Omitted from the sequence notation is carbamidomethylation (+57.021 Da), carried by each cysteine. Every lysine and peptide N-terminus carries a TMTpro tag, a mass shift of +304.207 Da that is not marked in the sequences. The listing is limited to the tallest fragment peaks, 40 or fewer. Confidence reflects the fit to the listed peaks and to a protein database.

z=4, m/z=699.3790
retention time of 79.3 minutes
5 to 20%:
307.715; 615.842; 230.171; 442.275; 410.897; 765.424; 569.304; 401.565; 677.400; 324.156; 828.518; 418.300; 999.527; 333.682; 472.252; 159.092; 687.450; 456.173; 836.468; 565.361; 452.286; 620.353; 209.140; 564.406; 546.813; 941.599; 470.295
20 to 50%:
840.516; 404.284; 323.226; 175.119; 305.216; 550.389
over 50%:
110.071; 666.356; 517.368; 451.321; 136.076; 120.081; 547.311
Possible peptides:
1. VLPPEVADGGVVDSGVYAVPPPAER 90%
Calculated monoisotopic mass: 2793.4874 Da
Precursor mass error: -0.2 ppm
Share of listed intensity explained: 44%
Species: Homo sapiens
Order taken from the database: P3-E5, V6-V16, P22-E24
Peak labels: 175.119: y1; 472.252: y4; 569.304: y5; 666.356: y6; 333.682: y6²⁺; 765.424: y7; 836.468: y8; 999.527: y9; 404.284: b1; 517.368: b2; 840.516: b5; 324.156: internal PPE; 136.076: imm Y; 305.216: cleaved tag

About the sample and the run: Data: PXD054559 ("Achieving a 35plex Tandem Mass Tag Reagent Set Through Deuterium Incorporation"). The material is from Homo sapiens. Sample details: material: cells. Protease for the digest: trypsin. The experiment used HCD for fragmentation.